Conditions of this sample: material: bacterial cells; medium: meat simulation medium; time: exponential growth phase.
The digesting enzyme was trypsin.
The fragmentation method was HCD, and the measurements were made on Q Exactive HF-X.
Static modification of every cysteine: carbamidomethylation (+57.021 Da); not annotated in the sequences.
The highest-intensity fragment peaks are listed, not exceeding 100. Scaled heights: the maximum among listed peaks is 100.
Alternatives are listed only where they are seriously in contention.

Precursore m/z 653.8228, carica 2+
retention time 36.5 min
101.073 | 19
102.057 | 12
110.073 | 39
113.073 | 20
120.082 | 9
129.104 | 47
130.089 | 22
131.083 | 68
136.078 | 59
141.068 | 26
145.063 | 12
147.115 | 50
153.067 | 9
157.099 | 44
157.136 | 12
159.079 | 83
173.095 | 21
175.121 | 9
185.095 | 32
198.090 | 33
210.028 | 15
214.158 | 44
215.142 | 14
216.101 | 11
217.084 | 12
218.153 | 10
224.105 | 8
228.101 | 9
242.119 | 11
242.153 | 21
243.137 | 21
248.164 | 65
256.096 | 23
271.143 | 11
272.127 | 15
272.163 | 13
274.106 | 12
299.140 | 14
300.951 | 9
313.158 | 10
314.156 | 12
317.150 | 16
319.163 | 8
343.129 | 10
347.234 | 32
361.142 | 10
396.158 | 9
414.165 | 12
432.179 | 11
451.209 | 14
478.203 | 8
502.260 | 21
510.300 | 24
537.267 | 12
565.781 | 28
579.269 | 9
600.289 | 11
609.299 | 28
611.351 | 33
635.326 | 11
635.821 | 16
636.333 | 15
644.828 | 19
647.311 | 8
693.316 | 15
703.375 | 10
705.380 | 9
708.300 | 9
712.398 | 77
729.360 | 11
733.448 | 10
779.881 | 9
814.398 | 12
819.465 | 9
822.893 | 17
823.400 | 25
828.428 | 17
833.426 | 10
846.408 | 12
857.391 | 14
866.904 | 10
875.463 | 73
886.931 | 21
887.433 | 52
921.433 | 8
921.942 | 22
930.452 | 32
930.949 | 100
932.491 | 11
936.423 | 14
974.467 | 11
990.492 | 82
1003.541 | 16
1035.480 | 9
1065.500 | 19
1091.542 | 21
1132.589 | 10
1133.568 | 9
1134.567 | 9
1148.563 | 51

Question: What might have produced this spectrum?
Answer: ASGTDYTTYVTK
Assignment confidence: high
Lower-ranked matches: -

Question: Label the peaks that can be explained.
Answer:
- 147.115: y1
- 248.164: y2
- 347.234: y3
- 510.300: y4
- 611.351: y5
- 712.398: y6
- 875.463: y7
- 990.492: y8
- 1091.542: y9
- 1148.563: y10
- 159.079: b2
- 216.101: b3
- 317.150: b4
- 432.179: b5
- 129.104: y1-H2O
- 130.089: y1-NH3
- 537.267: y9-H2O²⁺
- 565.781: y10-H2O²⁺
- 609.299: y11-H2O²⁺
- 141.068: b2-H2O
- 198.090: b3-H2O
- 299.140: b4-H2O
- 414.165: b5-H2O
- 131.083: a2
- 145.063: int. SG
- 217.084: int. TD
- 256.096: int. GTD-H2O
- 274.106: int. GTD
- 361.142: int. SGTD
- 136.078: immonium Y

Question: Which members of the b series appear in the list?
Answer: b2, b3, b4 and b5.

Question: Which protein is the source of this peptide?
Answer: Beta-lactamase family protein (MX635_09970, A0AAW8RCJ2, Carnobacterium divergens), residues 225 to 236.

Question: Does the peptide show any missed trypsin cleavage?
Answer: No.